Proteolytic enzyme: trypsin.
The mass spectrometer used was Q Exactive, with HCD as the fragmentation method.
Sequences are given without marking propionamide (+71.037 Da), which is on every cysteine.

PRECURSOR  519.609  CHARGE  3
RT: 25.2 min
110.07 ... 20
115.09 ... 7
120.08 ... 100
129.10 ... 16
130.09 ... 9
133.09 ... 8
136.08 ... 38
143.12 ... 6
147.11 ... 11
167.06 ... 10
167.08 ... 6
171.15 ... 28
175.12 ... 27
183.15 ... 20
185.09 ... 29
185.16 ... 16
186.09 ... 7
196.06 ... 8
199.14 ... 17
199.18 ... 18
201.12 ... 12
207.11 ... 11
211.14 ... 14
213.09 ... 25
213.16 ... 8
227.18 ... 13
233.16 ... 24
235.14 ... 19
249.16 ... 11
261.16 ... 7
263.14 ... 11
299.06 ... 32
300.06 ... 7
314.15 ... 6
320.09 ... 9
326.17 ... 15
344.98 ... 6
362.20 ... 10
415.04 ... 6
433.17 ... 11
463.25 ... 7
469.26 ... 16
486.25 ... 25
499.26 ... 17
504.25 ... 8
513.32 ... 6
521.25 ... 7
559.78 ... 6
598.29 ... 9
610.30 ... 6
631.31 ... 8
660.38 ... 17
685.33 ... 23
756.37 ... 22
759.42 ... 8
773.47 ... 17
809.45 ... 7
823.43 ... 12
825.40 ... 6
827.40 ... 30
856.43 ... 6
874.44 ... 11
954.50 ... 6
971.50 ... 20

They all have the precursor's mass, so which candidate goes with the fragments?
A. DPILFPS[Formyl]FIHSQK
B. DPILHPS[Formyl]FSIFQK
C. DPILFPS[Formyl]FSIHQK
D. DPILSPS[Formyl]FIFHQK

A, which is DPILFPS[Formyl]FIHSQK. Matched fragment ions of the b and y series: 10 for A, 4 for B, 8 for C and 4 for D.

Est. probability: 90%
Fragment annotation: 110.07 is imm(H), 120.08 is imm(F), 129.10 is y1-18, 130.09 is y1-17, 147.11 is y1, 185.09 is a2, 213.09 is b2, 326.17 is b3, 362.20 is y3, 486.25 is y8^2+, 499.26 is y4, 559.78 is y9^2+, 610.30 is int. PS[Formyl]FIH, 759.42 is y6, 856.43 is y7-18, 874.44 is y7, 971.50 is y8